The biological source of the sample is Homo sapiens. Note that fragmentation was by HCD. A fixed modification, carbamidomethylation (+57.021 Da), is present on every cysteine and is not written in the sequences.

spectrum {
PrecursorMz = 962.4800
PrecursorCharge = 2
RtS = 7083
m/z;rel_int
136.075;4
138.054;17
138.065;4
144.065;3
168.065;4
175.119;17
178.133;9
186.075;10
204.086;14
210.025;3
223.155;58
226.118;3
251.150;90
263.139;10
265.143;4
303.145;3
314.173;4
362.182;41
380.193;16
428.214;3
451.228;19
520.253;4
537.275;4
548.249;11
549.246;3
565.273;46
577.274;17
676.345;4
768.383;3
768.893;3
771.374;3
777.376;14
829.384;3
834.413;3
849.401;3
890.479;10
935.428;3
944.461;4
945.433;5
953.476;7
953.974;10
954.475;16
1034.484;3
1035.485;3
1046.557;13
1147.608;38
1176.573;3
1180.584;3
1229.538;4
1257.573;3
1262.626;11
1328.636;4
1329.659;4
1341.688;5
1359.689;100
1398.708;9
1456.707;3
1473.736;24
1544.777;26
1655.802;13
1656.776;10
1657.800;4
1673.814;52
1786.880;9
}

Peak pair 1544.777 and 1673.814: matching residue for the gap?
Here the gap is 129.037, a match for glutamate (E) with its residue mass of 129.043.

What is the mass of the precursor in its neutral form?
Result 1922.945 Da; calc: (m/z − 1.00728) × 2.

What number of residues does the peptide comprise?
17 amino acid residues.

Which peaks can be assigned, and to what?
175.119 y1
577.274 y4
676.345 y5
777.376 y6
890.479 y7
1046.557 y9
1147.608 y10
1262.626 y11
1359.689 y12
1473.736 y13
1544.777 y14
1673.814 y15
1786.880 y16
251.150 b2
380.193 b3
451.228 b4
565.273 b5
935.428 b9
1034.484 b10
1341.688 y12-H2O
1456.707 y13-NH3
1655.802 y15-H2O
1656.776 y15-NH3
362.182 b3-H2O
548.249 b5-NH3
1329.659 b13-H2O
223.155 a2
537.275 a5
953.476 parent-H2O++
953.974 parent-NH3++
314.173 int LEA
428.214 int LEAN
954.475 parent-NH3++ isotope
1035.485 b10 isotope

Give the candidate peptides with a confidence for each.
1. HLEANPDTGVLTVSWER (near certain, 99%)

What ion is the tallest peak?
The ion observed at m/z 1359.689 is y12. It represents the last 12 residues (PDTGVLTVSWER), charge 1+.